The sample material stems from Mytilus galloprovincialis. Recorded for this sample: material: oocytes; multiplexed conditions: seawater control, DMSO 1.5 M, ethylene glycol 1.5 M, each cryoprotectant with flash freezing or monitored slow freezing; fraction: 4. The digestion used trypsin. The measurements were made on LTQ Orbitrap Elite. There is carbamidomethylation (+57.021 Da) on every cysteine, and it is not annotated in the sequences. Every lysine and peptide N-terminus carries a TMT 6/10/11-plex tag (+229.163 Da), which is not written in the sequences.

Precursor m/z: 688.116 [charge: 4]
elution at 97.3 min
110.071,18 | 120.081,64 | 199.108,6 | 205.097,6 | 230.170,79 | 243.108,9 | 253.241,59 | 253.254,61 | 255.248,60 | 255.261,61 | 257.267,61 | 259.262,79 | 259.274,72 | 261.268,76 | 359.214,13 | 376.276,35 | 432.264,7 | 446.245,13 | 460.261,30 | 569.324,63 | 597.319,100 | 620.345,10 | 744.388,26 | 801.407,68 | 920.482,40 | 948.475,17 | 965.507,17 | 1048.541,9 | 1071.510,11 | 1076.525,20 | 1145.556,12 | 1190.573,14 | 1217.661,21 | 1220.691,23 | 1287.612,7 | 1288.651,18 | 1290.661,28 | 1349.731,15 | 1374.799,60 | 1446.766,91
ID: ETHFGFQNIPENEKEDK - 99%
Mods: only the fixed ones | Formula: C114[13C]12H192N27[15N]3O38 | Calculated monoisotopic mass: 2748.4327 Da | Intensity explained: 45% | Cleavages seen: 12 of 16 | Protein match: 2-methoxy-6-polyprenyl-1,4-benzoquinol methylase (MGAL_10B075751, A0A8B6DRW4) | Location: 35-51 | Protein's organism: Mytilus galloprovincialis | Order not shown by the fragments: I9-P10, N12-K14, E15-D16
Assignments:
110.071,18 = Imm-H | 120.081,64 = Imm-F | 199.108,6 = ? | 205.097,6 = internal FG | 230.170,79 = tag ion | 243.108,9 = internal QN | 253.241,59 = ? | 253.254,61 = ? | 255.248,60 = ? | 255.261,61 = ? | 257.267,61 = ? | 259.262,79 = ? | 259.274,72 = ? | 261.268,76 = ? | 359.214,13 = b1 | 376.276,35 = y1 | 432.264,7 = a2 | 446.245,13 = ? | 460.261,30 = b2 | 569.324,63 = a3 | 597.319,100 = b3 | 620.345,10 = y3 | 744.388,26 = b4 | 801.407,68 = b5 | 920.482,40 = a6 | 948.475,17 = b6 | 965.507,17 = ? | 1048.541,9 = a7 | 1071.510,11 = ? | 1076.525,20 = b7 | 1145.556,12 = ? | 1190.573,14 = b8 | 1217.661,21 = ? | 1220.691,23 = y6 | 1287.612,7 = ? | 1288.651,18 = ? | 1290.661,28 = ? | 1349.731,15 = y7 | 1374.799,60 = ? | 1446.766,91 = ?